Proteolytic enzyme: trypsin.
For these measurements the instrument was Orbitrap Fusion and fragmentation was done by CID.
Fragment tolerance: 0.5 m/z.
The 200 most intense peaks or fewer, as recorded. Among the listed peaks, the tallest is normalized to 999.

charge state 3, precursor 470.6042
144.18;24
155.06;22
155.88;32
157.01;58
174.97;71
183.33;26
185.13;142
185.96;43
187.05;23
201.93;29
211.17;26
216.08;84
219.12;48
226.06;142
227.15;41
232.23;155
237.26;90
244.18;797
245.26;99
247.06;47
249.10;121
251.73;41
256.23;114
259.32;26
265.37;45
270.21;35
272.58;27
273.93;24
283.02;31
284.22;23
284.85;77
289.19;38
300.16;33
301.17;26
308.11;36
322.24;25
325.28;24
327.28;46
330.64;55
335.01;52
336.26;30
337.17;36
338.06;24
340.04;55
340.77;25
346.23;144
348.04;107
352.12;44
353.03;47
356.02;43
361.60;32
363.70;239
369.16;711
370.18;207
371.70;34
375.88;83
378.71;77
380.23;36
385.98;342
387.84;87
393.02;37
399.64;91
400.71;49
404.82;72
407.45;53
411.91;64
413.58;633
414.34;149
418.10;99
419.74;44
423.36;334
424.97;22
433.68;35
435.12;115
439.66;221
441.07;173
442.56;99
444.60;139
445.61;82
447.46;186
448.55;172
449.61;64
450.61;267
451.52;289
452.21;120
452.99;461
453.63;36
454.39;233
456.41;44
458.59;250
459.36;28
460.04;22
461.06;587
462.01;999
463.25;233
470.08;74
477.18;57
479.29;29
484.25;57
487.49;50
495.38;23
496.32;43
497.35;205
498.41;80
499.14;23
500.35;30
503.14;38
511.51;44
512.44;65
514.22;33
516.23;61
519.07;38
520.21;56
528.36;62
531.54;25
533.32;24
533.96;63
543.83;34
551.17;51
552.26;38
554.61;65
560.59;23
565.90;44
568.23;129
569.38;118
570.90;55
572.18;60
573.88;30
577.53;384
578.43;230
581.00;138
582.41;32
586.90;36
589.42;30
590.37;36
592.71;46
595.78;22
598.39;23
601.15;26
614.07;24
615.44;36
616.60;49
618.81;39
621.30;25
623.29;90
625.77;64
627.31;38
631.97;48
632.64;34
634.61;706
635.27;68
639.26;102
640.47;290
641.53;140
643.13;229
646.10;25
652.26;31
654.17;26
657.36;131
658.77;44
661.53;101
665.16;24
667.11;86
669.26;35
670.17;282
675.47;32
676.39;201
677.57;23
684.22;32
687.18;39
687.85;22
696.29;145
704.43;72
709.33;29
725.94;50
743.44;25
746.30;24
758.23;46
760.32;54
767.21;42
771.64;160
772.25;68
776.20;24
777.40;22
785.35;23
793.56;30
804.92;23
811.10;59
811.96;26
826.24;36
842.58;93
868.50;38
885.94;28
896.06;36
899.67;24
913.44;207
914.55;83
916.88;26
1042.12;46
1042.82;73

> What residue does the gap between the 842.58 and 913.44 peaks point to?
The difference is 70.86, which corresponds to alanine (A), residue mass 71.04.

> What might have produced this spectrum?
AALVREMAAKHGR
Confidence: 0.99

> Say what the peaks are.
m/z 185.13: y(3)++
m/z 232.23: y(2)
m/z 256.23: b(3) or b(5)++
m/z 369.16: y(3)
m/z 370.18: y(3) M+1
m/z 423.36: y(11)+++
m/z 450.61: y(8)++
m/z 497.35: y(4)
m/z 498.41: y(4) M+1
m/z 568.23: y(5)
m/z 577.53: y(10)++
m/z 581.00: b(11)-H2O++
m/z 634.61: y(11)++
m/z 639.26: y(6)
m/z 640.47: b(6)
m/z 641.53: b(6) M+1
m/z 670.17: y(12)++
m/z 842.58: b(8)
m/z 913.44: b(9)
m/z 914.55: b(9) M+1

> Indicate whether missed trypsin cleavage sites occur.
2 altogether: after R5 and K10.